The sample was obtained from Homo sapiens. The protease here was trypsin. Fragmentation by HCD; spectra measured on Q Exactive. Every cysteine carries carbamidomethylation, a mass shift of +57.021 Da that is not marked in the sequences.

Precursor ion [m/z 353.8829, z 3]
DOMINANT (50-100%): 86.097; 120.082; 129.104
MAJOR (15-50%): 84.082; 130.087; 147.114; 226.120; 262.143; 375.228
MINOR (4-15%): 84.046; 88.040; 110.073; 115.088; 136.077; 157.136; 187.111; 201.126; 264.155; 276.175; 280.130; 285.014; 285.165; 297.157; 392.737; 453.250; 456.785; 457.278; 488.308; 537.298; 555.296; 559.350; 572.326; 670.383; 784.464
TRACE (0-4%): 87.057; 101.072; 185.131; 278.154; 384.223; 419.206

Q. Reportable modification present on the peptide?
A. Modifications to report: none.

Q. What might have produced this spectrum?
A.
- FKPQALLDK [99%]

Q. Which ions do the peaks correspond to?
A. y1 = 147.114, y2 = 262.143, y3 = 375.228, y5 = 559.350, y7 = 784.464, y7++ = 392.737, y8++ = 456.785, b2 = 276.175, b5 = 572.326, y1-H2O = 129.104, y1-NH3 = 130.087, y6-NH3 = 670.383, y7-NH3++ = 384.223, b5-NH3 = 555.296, b5-NH3++ = 278.154, internal AL-CO = 157.136, internal AL = 185.131, internal PQ = 226.120, internal PQA = 297.157, immonium Q-NH3 = 84.046, immonium K-NH3 = 84.082, immonium L/I = 86.097, immonium D = 88.040, immonium Q = 101.072, immonium F = 120.082

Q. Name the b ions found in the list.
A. b2 and b5.

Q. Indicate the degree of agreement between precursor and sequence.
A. The calculated m/z is 353.8781, so the error is +13.6 ppm.

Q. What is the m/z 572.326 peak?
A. The ion at m/z 572.326 is b5, corresponding to the first 5 residues (FKPQA), charge 1+.